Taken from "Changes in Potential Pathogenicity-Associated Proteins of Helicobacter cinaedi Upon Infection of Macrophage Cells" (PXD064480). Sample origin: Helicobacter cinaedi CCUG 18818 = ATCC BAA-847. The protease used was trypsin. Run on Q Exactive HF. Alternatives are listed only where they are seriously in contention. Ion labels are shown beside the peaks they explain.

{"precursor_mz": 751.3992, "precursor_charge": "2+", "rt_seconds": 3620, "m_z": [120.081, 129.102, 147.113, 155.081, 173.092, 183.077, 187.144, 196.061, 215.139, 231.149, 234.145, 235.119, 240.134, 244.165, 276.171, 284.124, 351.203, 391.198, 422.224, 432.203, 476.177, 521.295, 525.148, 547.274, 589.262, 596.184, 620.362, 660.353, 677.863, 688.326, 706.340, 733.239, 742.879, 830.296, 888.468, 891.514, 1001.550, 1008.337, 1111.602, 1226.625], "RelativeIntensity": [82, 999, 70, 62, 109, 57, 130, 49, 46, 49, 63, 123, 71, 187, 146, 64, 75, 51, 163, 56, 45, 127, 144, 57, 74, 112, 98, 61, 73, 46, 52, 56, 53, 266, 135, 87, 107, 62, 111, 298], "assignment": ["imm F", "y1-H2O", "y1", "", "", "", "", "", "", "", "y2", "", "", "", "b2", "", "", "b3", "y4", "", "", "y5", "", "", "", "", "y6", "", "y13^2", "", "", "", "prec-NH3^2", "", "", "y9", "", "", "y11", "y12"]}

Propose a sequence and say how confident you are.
{"FKN[+0.9840]GYGTIVVSTSK": "99%"}

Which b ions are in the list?
b2 and b3.

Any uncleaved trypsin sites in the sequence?
1, on the C-terminal side of K2.

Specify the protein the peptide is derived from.
Small ribosomal subunit protein uS8 (rpsH, A0AAI8MI02), residues 96 to 109.